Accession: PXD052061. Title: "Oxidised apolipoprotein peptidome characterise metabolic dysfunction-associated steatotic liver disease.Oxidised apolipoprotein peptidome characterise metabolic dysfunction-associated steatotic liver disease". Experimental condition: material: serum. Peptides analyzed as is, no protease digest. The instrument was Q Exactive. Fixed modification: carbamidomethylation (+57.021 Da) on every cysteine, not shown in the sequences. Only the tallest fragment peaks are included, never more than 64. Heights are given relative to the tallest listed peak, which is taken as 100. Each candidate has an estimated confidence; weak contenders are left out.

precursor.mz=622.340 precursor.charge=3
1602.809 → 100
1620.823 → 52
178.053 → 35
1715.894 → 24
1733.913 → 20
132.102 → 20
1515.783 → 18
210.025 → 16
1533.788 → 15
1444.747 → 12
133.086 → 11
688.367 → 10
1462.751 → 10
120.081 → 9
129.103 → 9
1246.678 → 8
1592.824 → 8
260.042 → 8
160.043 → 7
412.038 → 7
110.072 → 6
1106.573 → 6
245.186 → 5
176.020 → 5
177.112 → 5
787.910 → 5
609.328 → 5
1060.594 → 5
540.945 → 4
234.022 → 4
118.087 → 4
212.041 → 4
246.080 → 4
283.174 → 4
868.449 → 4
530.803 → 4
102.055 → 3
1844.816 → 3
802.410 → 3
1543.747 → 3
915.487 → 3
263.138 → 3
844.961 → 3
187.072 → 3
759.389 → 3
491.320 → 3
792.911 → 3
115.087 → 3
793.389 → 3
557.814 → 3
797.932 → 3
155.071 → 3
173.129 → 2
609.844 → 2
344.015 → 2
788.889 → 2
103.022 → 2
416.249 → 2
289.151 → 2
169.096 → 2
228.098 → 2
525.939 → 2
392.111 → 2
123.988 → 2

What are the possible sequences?
SSKITHRIHWESASLL
ID confidence: 99%
Competing matches: nothing close

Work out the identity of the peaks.
- b14-H2O, 1602.809
- b14, 1620.823
- b15-H2O, 1715.894
- b15, 1733.913
- y1, 132.102
- b13-H2O, 1515.783
- b13, 1533.788
- b12-H2O, 1444.747
- b11²⁺, 688.367
- b12, 1462.751
- b10, 1246.678
- a14, 1592.824
- H immonium, 110.072
- y2, 245.186
- b9, 1060.594
- b9²⁺, 530.803
- E immonium, 102.055
- b14-NH3²⁺, 802.410
- b4, 416.249

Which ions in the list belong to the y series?
y1 and y2.

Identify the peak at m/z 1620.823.
m/z 1620.823: b14, the first 14 residues (SSKITHRIHWESAS), charge 1+.

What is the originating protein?
Complement C3 (C3, P01024), residues 1304 to 1319.

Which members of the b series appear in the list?
b4, b9, b10, b11, b12, b13, b14 and b15.